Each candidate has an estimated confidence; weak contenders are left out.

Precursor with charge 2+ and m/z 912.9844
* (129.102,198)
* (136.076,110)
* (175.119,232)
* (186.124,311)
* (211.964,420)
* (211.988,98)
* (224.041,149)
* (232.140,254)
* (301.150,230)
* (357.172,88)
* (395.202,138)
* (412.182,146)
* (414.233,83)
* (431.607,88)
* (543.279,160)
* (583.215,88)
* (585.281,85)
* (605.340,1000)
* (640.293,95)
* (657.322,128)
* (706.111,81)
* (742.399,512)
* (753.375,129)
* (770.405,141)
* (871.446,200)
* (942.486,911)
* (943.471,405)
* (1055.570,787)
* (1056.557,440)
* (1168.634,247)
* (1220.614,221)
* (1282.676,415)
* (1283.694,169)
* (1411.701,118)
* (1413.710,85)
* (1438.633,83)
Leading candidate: GKDLENIIAEHPLYGR (confidence 0.99)
Modified residues: none | Molecular formula: C81H129N23O25 | Theoretical neutral mass: 1823.9530 Da | Precursor mass error: +0.7 ppm | Intensity explained: 71% | Cleavages seen: 13 of 15 | From protein: Isoleucine--tRNA ligase (ileS, Q45477) | Position in protein: 289-304 | Organism: Bacillus subtilis | Precursor neutral mass: 1823.954 Da
Fragment annotation: y5 605.340 | y8 942.486 | y9 1055.570 | y6 742.399 | y11 1282.676 | b2 186.124 | y2 232.140 | y10 1168.634 | y1 175.119 | b3 301.150 | b11 1220.614 | y7 871.446 | b5 543.279 | b7 770.405 | y3 395.202 | b7-NH3 753.375 | b6 657.322 | immonium Y 136.076 | b6-NH3 640.293 | b13-NH3 1413.710 | b4 414.233

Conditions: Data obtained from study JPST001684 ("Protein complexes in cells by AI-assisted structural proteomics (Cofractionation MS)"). The sample was prepared from Bacillus subtilis subsp. subtilis str. 168. Sample details: strain: 168. For digestion, trypsin was used. The mass spectrometer was Q Exactive.